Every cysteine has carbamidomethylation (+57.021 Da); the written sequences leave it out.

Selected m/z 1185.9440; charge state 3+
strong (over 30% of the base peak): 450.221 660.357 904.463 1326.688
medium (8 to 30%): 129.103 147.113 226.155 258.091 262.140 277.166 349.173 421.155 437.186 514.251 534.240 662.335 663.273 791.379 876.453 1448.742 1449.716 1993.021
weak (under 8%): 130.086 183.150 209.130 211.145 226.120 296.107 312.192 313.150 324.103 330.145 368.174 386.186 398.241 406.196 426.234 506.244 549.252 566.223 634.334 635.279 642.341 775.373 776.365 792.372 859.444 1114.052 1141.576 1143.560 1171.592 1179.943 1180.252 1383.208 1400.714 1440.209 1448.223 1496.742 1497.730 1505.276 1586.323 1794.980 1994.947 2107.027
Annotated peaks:
- y1-H2O, 129.10
- y1-NH3, 130.09
- y1, 147.11
- internal-IP-CO, 183.15
- b2-NH3, 209.13
- internal-IP, 211.15
- b2, 226.16
- internal-PC, 258.09
- y2, 262.14
- internal-CY-CO, 296.11
- internal-IPT, 312.19
- internal-PTN, 313.15
- internal-CY, 324.10
- y3, 349.17
- b3-H2O, 368.17
- b3, 386.19
- internal-YIE, 406.20
- internal-PCY, 421.16
- internal-IPTN, 426.23
- internal-CYI, 437.19
- y4, 450.22
- internal-PITSD, 514.25
- internal-PCYI, 534.24
- b4, 549.25
- y6-H2O, 642.34
- y6, 660.36
- b5, 662.34
- y7, 775.37
- internal-PCYIEI, 776.37
- b6, 791.38
- b7, 904.46
- parent-H2O+++, 1179.94
- parent-NH3+++, 1180.25
- y26++, 1326.69
- b12, 1400.71
- b27-NH3++, 1440.21
- b27++, 1448.74
Plausible peptides:
#1 KPCYIEIPTNLAGATCVRPGPISAITDPITSDK [strong, 90%]
Chemical formula: C155H255N41O50S2
Theoretical neutral mass: 3554.8113 Da
Error: -0.3 ppm
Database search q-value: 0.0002
Source protein: Pyruvate decarboxylase (cfp, P33287)
Position in protein: 166-198
Precursor neutral mass: 3554.810 Da

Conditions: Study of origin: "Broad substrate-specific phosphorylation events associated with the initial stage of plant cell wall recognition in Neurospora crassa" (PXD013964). organism=Neurospora crassa. Conditions of this sample: strain: FGSC 2489; genotype: wild type; medium: Vogel's salts, pre-grown on 2% sucrose; treatment: D-galacturonic acid + L-rhamnose; dose: 1 mM each; time: 2 minute. The proteins were cleaved with trypsin. Measurements were performed with Q Exactive as the instrument.